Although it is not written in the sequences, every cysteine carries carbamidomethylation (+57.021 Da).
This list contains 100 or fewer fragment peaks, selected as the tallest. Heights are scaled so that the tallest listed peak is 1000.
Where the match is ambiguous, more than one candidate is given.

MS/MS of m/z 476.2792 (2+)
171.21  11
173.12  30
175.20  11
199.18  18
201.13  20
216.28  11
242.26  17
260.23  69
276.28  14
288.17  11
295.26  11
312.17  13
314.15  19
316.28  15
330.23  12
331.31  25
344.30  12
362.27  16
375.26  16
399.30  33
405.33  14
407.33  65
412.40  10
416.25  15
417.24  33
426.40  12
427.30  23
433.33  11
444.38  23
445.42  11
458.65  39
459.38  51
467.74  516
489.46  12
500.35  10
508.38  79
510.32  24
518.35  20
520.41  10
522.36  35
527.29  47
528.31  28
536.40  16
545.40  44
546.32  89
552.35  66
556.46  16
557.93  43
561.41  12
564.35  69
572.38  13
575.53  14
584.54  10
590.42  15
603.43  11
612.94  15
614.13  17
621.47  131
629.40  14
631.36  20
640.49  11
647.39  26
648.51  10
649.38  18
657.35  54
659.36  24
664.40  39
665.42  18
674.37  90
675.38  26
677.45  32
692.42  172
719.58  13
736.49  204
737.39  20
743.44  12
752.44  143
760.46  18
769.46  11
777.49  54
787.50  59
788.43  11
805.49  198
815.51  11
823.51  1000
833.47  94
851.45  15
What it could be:
1) KSDLTFLK: 99%
Formula: C44H74N10O13; Intensity explained: 64%; Bonds covered: 7 of 7; Measured neutral mass: 950.544 Da
Fragment ions:
260.23 y2
331.31 b3
407.33 y3
427.30 b4-NH3
444.38 b4
467.74 precursor-H2O++
508.38 y4
527.29 b5-H2O
545.40 b5
621.47 y5
664.40 a6
674.37 b6-H2O
692.42 b6
736.49 y6
737.39 y6 iso1
777.49 a7
787.50 b7-H2O
805.49 b7
823.51 y7

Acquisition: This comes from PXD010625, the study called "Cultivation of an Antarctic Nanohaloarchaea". Experimental condition: run type: fraction series; organism: Candidatus Nanohaloarchaeum antarcticus with Halorubrum lacusprofundi (enrichment co-culture); material: cells (whole cell protein extract); extract: SDS-PAGE gel slice, in-gel trypsin digest; fraction: gel slice 95-175 kDa. Digestion protease: trypsin. Instrument | Orbitrap Fusion Lumos. Fragment tolerance: 0.5 m/z.